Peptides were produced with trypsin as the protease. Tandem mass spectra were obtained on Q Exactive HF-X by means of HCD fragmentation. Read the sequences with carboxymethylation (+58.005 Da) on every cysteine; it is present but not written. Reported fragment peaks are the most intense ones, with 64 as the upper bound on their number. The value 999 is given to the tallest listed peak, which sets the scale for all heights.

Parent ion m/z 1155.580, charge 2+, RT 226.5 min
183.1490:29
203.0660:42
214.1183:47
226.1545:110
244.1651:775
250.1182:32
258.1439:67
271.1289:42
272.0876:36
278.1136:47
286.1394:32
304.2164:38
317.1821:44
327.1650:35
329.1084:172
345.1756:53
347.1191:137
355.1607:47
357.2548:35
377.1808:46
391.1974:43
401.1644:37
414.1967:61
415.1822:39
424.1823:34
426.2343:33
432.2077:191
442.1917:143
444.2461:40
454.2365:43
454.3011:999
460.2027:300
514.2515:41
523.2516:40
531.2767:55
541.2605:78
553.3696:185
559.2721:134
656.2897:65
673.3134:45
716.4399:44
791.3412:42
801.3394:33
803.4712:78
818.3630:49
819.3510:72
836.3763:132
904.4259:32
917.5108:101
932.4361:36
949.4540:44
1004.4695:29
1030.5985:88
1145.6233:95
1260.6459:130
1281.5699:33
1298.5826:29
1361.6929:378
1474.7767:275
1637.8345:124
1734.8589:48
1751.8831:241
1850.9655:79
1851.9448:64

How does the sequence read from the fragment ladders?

The precursor at m/z 1155.580, charge 2+, has a neutral mass of 2309.145 Da.

y ions, from the C-terminus, starting at water plus a proton (19.018):
y2 244.1651: +225.1473 = a gap that fits K + P (order open)
y4 454.3011: +210.1360 = a gap that fits L/I + P (order open)
y5 553.3696: +99.0685 = V
y6 716.4399: +163.0703 = Y
y7 803.4712: +87.0313 = S
y8 917.5108: +114.0396 = N
y9 1030.5985: +113.0877 = L/I
y10 1145.6233: +115.0248 = D
y11 1260.6459: +115.0226 = D
y12 1361.6929: +101.0470 = T
y13 1474.7767: +113.0838 = L/I
y14 1637.8345: +163.0578 = Y
y15 1751.8831: +114.0486 = N
y16 1850.9655: +99.0824 = V
What remains between the final y ion and the whole peptide (MH+)? 459.19 = unidentified residues

b ladder, read from the N-terminal end, beginning with a proton (1.007):
b2 203.0660: +202.0587 = a gap that fits A + M, or D + S (order open)
b4 347.1191: +144.0531 = a gap that fits G + S (order open)
b5 460.2027: +113.0836 = L/I
b6 559.2721: +99.0694 = V
b7 673.3134: +114.0413 = N
b8 836.3763: +163.0629 = Y
b9 949.4540: +113.0777 = L/I

Sequence with mass gaps: [gap 202.0587][gap 144.0531]LVNYLTDDLNSYV[gap 210.1360][gap 225.1473]. L stands for leucine or isoleucine, which have the same mass.

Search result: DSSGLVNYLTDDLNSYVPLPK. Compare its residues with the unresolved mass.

202.0587 Da is DS, whose residues add up to 202.059.
144.0531 Da is SG, whose residues add up to 144.053.
210.1360 Da is PL, whose residues add up to 210.137.
225.1473 Da is PK, whose residues add up to 225.148.
The peptide's calculated mass is 2309.143 Da.

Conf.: secure
Explained peaks: b2 203.0660, internal VN 214.1183, y2-H2O 226.1545, y2 244.1651, internal NY-CO 250.1182, internal SGL 258.1439, b3-H2O 272.0876, internal NY 278.1136, b4-H2O 329.1084, internal SSGL 345.1756, b4 347.1191, internal VNY 377.1808, internal NYL 391.1974, a5 432.2077, b5-H2O 442.1917, y4 454.3011, b5 460.2027, a6 531.2767, b6-H2O 541.2605, y5 553.3696, b6 559.2721, b7-NH3 656.2897, b7 673.3134, y6 716.4399, y7 803.4712, b8-H2O 818.3630, b8-NH3 819.3510, b8 836.3763, y8 917.5108, b9-NH3 932.4361, b9 949.4540, y9 1030.5985, y10 1145.6233, y11 1260.6459, y12 1361.6929, y13 1474.7767, y14 1637.8345, y15-NH3 1734.8589, y15 1751.8831, y16 1850.9655